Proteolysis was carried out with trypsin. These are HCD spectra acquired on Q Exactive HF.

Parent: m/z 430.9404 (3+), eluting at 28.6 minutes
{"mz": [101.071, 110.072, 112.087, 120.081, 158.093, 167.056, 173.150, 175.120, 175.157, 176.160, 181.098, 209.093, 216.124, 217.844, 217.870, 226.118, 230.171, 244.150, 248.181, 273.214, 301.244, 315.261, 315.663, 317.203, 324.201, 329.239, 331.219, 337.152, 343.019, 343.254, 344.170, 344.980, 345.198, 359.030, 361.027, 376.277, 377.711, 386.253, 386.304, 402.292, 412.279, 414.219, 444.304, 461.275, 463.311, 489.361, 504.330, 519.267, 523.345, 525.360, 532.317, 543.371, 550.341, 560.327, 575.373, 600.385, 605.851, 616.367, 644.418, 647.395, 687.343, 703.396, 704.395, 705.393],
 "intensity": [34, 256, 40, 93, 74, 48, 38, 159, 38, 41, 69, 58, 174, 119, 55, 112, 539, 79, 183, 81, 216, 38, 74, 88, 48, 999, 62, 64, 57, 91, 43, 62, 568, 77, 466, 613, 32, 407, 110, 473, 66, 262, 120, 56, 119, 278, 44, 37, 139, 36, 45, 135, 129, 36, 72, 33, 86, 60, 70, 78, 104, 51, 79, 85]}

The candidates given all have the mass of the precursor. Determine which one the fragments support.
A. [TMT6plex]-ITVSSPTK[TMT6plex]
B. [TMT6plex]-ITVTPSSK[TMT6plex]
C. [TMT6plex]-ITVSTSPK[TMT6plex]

B: [TMT6plex]-ITVTPSSK[TMT6plex]. b and y ion matches: 4 for A, 9 for B and 4 for C.

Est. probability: 99%
Identified fragments:
376.277  y1
230.171  tag ion
543.371  b3
550.341  y3
444.304  b2
463.311  y2
343.254  b1
647.395  y4
644.418  b4
324.201  y4^2
315.261  a1
525.360  b3-H2O